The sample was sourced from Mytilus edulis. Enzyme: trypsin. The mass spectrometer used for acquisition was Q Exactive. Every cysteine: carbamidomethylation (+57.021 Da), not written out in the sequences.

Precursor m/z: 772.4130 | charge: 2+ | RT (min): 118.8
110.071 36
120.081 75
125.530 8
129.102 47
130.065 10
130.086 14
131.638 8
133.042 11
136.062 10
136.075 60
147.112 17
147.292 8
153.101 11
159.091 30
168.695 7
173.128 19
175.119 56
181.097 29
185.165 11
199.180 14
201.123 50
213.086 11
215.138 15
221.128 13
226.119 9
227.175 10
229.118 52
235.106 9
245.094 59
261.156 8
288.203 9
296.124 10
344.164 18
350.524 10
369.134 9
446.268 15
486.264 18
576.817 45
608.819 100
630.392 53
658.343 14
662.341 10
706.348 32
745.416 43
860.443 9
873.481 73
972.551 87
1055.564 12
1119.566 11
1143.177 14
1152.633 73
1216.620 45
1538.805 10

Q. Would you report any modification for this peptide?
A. Yes. Modification list: oxidation on M5.

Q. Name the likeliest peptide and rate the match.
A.
  IDVPM[+15.9949]VQDLASLAR (99%)

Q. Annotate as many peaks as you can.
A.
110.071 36 ?
120.081 75 ?
125.530 8 ?
129.102 47 ?
130.065 10 ?
130.086 14 ?
131.638 8 ?
133.042 11 ?
136.062 10 ?
136.075 60 ?
147.112 17 ?
147.292 8 ?
153.101 11 ?
159.091 30 ?
168.695 7 ?
173.128 19 ?
175.119 56 y1+
181.097 29 ?
185.165 11 ?
199.180 14 ?
201.123 50 a2+
213.086 11 ?
215.138 15 ?
221.128 13 ?
226.119 9 ?
227.175 10 ?
229.118 52 b2+
235.106 9 ?
245.094 59 internal PM[+15.9949]
261.156 8 ?
288.203 9 ?
296.124 10 ?
344.164 18 internal VPM[+15.9949]
350.524 10 ?
369.134 9 ?
446.268 15 y4+
486.264 18 ?
576.817 45 y11-CH4SO++
608.819 100 y11++
630.392 53 y6+
658.343 14 y12++
662.341 10 ?
706.348 32 ?
745.416 43 y7+
860.443 9 ?
873.481 73 y8+
972.551 87 y9+
1055.564 12 ?
1119.566 11 y10+
1143.177 14 ?
1152.633 73 y11-CH4SO+
1216.620 45 y11+
1538.805 10 ?

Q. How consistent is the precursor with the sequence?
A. Computed m/z 772.4111, giving +2.5 ppm error.

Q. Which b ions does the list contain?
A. b2.

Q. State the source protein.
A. Uncharacterized protein (MEDL_63220, A0A8S3V9R3), residues 251 to 264.